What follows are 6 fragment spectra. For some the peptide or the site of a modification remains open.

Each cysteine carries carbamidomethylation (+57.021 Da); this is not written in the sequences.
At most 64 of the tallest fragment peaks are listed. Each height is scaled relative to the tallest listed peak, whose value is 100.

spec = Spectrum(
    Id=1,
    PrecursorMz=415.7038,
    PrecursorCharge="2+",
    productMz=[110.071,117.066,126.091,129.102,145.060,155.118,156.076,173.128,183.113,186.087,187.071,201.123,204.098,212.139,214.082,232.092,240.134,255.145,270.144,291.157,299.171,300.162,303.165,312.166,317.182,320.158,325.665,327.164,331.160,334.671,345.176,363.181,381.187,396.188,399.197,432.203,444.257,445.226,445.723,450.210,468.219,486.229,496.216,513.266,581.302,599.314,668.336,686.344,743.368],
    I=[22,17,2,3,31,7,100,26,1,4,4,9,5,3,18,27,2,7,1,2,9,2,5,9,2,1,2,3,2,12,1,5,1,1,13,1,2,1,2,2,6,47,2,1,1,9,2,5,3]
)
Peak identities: no assignments
Possible sequences: none found

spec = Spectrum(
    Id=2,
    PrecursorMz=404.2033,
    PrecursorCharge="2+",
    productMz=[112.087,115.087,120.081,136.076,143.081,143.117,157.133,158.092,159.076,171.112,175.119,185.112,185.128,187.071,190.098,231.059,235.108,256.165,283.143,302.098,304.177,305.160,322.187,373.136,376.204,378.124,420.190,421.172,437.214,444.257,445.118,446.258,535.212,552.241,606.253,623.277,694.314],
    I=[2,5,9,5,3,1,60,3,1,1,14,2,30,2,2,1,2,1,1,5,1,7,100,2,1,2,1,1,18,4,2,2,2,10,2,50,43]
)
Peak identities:
175.12	y1
623.28	y5
694.31	y6
185.13	b2
158.09	y1-NH3
606.25	y5-NH3
157.13	a2
159.08	int(AS)
112.09	R-NH3 immonium
Possible sequences: {"LASVDM[Oxidation]R": "high"}

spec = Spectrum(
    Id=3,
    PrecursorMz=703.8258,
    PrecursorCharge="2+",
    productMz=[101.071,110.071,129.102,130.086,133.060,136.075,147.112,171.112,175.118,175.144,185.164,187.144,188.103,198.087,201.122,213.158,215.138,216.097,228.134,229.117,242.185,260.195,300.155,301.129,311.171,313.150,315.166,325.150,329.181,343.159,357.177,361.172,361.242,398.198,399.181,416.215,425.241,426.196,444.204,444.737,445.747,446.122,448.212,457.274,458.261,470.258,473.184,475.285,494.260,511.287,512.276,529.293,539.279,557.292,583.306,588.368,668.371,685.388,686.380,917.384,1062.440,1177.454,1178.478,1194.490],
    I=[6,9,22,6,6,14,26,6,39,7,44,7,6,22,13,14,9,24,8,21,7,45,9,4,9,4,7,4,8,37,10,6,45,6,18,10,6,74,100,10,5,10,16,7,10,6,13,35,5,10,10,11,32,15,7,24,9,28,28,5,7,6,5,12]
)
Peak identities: no assignments
Possible sequences: unassigned

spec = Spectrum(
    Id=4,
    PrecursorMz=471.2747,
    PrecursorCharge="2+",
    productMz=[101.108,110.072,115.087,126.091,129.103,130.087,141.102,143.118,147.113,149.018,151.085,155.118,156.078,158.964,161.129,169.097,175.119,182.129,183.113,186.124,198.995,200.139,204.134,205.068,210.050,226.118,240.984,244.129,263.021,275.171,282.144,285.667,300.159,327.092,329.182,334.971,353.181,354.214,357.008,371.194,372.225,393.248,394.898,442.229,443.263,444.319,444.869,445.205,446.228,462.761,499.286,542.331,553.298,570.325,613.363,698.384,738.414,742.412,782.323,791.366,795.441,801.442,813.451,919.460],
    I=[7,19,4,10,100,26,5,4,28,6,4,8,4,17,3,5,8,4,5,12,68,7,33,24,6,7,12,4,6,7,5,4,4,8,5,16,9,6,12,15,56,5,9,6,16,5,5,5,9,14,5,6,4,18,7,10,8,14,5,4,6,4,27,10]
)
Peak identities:
147.11	y1
204.13	y2
275.17	y3
372.23	y4
443.26	y5
613.36	y6
742.41	y7
813.45	y8
200.14	b2
329.18	b3
499.29	b4
570.33	b5
285.67	b5 2+
738.41	b7
795.44	b8
129.10	y1-H2O
130.09	y1-NH3
186.12	y2-H2O
354.21	y4-H2O
182.13	b2-H2O
183.11	b2-NH3
553.30	b5-NH3
101.11	a1
542.33	a5
462.76	precursor-NH3 2+
226.12	int(PAG)
353.18	int(AEK[Acetyl]-H2O)
371.19	int(AEK[Acetyl])
442.23	int(AEK[Acetyl]A)
126.09	K(ac)-NH3 immonium
143.12	K(ac) immonium
Possible sequences: {"KAEK[Acetyl]APAGK": "very high"}

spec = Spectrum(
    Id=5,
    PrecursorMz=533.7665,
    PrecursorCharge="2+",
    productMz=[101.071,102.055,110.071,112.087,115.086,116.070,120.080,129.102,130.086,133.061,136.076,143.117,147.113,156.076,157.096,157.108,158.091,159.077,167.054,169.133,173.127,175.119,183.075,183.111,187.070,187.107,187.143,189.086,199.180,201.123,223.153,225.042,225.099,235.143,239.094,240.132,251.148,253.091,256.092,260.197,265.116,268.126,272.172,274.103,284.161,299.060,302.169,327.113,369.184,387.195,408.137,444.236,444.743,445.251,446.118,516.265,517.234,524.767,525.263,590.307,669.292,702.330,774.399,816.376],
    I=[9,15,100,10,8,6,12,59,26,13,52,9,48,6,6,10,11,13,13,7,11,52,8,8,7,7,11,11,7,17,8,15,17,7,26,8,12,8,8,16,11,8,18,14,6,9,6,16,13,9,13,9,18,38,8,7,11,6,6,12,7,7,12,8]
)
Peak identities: no assignments
Possible sequences: no reliable match

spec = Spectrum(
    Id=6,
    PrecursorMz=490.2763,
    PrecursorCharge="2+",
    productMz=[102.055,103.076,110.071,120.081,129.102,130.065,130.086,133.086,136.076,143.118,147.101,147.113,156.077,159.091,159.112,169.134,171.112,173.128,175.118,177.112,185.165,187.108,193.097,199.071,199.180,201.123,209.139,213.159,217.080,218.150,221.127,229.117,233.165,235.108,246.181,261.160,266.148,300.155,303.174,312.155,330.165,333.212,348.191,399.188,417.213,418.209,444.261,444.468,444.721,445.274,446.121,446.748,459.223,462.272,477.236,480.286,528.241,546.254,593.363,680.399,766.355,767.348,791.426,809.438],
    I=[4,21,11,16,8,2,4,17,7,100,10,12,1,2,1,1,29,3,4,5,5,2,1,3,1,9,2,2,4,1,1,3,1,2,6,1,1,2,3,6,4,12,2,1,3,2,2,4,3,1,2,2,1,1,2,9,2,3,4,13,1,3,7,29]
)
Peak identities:
147.11	y1
246.18	y2
680.40	y6
809.44	y7
300.16	b2
129.10	y1-H2O
130.09	y1-NH3
791.43	y7-H2O
143.12	a1
173.13	int(SL-CO)
185.17	int(LV-CO)
201.12	int(SL)
213.16	int(LV)
235.11	int(YA)
102.06	E immonium
136.08	Y immonium
Possible sequences: {"K[Acetyl]EYASLVK": "high"}

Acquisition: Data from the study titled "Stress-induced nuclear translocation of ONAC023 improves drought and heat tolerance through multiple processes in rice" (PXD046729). This one is from Oryza sativa. The study asks how the rice NAC transcription factor ONAC023 is moved into the nucleus under drought and heat stress. Anti-FLAG immunoprecipitation followed by mass spectrometry was done on seedlings of a line overexpressing FLAG-tagged ONAC023 and on wild-type seedlings, after drought or heat stress, in two repeats, to find interacting proteins. Recorded on LTQ Orbitrap Velos.